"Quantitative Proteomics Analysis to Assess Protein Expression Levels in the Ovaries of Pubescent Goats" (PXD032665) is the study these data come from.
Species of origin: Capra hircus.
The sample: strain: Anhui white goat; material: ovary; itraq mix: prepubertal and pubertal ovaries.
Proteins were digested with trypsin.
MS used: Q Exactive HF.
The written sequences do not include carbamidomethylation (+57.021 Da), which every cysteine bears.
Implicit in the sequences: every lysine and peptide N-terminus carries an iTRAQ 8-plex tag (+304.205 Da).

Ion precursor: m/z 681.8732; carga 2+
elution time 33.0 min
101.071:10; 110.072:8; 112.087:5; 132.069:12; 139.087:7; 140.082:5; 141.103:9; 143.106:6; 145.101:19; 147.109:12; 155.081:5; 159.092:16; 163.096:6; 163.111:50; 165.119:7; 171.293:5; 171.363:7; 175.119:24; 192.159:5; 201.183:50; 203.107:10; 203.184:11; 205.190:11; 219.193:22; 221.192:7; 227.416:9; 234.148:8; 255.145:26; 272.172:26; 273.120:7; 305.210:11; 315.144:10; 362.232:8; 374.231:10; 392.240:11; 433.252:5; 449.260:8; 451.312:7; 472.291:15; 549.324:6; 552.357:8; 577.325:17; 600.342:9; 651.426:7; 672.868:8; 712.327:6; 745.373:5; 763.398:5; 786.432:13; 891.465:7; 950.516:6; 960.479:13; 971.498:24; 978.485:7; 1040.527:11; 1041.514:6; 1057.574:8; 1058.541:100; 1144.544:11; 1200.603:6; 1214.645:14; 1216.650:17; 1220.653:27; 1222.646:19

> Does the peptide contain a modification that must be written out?
None.

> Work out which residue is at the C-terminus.
Arginine, symbol R.

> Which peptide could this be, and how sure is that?
1. SGQWQSLPR (prob. 99%)

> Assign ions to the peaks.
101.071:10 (Q immonium); 110.072:8 (?); 112.087:5 (R-NH3 immonium); 132.069:12 (?); 139.087:7 (?); 140.082:5 (?); 141.103:9 (?); 143.106:6 (?); 145.101:19 (?); 147.109:12 (?); 155.081:5 (?); 159.092:16 (W immonium); 163.096:6 (?); 163.111:50 (?); 165.119:7 (?); 171.293:5 (?); 171.363:7 (?); 175.119:24 (y1); 192.159:5 (?); 201.183:50 (?); 203.107:10 (?); 203.184:11 (?); 205.190:11 (?); 219.193:22 (?); 221.192:7 (?); 227.416:9 (?); 234.148:8 (?); 255.145:26 (y2-NH3); 272.172:26 (y2); 273.120:7 (?); 305.210:11 (whole tag); 315.144:10 (?); 362.232:8 (?); 374.231:10 (?); 392.240:11 (b1); 433.252:5 (?); 449.260:8 (b2); 451.312:7 (?); 472.291:15 (y4); 549.324:6 (a3); 552.357:8 (?); 577.325:17 (b3); 600.342:9 (y5); 651.426:7 (?); 672.868:8 (precursor-H2O(2+)); 712.327:6 (?); 745.373:5 (?); 763.398:5 (b4); 786.432:13 (y6); 891.465:7 (b5); 950.516:6 (?); 960.479:13 (b6-H2O); 971.498:24 (y8); 978.485:7 (b6); 1040.527:11 (?); 1041.514:6 (?); 1057.574:8 (?); 1058.541:100 (?); 1144.544:11 (?); 1200.603:6 (?); 1214.645:14 (?); 1216.650:17 (?); 1220.653:27 (?); 1222.646:19 (?)